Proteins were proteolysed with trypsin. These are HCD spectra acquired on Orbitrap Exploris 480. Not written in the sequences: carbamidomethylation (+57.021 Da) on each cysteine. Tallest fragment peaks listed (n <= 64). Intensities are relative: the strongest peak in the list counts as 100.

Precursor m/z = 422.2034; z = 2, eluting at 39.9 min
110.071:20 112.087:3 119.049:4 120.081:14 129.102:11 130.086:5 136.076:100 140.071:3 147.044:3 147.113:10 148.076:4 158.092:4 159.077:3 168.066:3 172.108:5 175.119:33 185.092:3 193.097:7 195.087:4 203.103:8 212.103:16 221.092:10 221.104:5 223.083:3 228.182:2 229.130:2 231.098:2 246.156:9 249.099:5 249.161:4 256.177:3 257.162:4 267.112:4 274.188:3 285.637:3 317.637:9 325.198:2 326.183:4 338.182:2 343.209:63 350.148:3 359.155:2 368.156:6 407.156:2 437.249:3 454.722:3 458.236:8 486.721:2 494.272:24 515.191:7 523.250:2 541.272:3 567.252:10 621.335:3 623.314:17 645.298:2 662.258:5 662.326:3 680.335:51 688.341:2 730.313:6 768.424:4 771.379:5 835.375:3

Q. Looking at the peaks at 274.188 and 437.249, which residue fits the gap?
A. The peaks are 163.061 apart, matching tyrosine (Y) with residue mass 163.063.

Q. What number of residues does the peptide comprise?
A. Residue count: 7.

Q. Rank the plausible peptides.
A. YGEGYVR
ID confidence: 0.99

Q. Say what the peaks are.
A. 112.087 -> Imm-R-NH3, 136.076 -> Imm-Y, 158.092 -> y1-NH3, 175.119 -> y1, 193.097 -> a2, 221.092 -> b2, 256.177 -> y2-H2O, 257.162 -> y2-NH3, 274.188 -> y2, 407.156 -> b4, 437.249 -> y3, 494.272 -> y4, 623.314 -> y5, 662.326 -> y6-H2O, 680.335 -> y6
Another precursor seems to contribute: TEHM[+15.9949]FM[+15.9949]DPAR (3+), giving 231.098 -> b2, 246.156 -> y2, 343.209 -> y3, 368.156 -> b3, 458.236 -> y4, 515.191 -> b4, 662.258 -> b5